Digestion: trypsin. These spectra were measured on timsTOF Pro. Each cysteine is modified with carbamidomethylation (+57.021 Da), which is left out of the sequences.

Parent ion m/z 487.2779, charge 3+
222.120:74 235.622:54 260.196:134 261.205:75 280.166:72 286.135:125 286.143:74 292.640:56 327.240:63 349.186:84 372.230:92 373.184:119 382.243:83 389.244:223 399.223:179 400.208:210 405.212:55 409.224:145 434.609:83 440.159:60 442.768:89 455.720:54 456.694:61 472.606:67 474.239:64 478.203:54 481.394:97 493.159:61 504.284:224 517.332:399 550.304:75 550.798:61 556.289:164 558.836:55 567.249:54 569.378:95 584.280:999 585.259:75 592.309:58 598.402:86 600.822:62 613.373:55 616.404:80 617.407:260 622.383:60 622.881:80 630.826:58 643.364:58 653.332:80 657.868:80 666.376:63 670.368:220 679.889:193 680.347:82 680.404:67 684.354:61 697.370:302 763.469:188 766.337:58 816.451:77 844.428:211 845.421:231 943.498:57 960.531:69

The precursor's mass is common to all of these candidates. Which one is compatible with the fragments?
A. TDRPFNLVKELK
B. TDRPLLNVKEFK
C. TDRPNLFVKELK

C, that is, TDRPNLFVKELK. b and y ions with a match: 11 for A, 4 for B and 17 for C.

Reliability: 0.99
Marked peaks:
b5	584.280
y4	517.332
b6	697.370
int. FVKE	504.284
y3	389.244
b7	844.428
y11(2+)	679.889
y6	763.469
a5	556.289
y2	260.196
b3	373.184
y5-18	598.402
b6(2+)	349.186
y6(2+)	382.243
b6-17	680.347
y5	616.404
y10(2+) isotope	622.881
b10(2+)	600.822
y10(2+)	622.383
b10-17(2+)	592.309
b8	943.498
b5(2+)	292.640
y10-18(2+)	613.373
b4(2+)	235.622
b5-17	567.249